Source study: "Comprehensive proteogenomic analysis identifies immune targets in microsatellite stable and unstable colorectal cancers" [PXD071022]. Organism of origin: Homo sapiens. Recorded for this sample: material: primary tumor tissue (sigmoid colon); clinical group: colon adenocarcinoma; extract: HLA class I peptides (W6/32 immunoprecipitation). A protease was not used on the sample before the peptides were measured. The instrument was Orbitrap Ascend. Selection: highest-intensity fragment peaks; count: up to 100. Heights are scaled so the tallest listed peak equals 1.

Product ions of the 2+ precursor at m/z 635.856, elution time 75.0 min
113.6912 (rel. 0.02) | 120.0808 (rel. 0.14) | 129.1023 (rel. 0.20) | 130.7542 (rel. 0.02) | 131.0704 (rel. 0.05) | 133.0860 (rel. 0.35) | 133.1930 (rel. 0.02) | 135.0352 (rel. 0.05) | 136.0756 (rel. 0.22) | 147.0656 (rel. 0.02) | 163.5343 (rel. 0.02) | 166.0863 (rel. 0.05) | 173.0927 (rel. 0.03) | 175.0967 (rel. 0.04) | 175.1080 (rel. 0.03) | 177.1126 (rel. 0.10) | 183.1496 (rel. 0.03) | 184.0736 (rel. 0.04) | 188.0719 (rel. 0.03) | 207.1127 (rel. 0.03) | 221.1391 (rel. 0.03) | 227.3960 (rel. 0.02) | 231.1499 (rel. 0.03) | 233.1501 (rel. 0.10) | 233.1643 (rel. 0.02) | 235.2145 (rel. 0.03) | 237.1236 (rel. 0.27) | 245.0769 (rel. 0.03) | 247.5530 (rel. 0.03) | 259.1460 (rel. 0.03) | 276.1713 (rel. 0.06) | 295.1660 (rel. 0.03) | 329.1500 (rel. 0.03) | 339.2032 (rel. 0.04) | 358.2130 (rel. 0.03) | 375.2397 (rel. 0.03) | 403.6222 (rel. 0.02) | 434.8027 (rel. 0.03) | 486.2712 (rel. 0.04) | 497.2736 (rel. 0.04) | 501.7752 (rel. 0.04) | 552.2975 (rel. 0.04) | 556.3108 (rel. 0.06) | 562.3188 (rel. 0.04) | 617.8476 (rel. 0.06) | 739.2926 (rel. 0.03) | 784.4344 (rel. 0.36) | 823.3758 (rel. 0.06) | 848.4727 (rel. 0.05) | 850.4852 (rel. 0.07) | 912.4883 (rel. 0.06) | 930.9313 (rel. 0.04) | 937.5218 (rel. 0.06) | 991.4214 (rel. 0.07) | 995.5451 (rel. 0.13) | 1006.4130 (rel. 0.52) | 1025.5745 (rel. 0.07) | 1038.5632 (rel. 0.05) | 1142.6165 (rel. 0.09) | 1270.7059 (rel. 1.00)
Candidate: KFFGKELSTTL
Assignment confidence: 0.90
Also possible: nothing close
Modified residues: none; Elemental formula: C60H95N13O17; Calculated monoisotopic mass: 1269.6969 Da; Cleavages seen: 6 of 10; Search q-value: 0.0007; Protein match: Heat shock 70 kDa protein 4 (HSPA4, P34932); Location: 356-366; Neutral mass: 1269.697 Da; Order taken from the database: G4-L7, T10-L11
Fragment assignments: 120.0808 Imm-F, 233.1501 y2, 259.1460 b2-NH3, 276.1713 b2, 848.4727 y8, 850.4852 b7, 937.5218 b8, 995.5451 y9, 1038.5632 b9, 1142.6165 y10, 1270.7059 precursor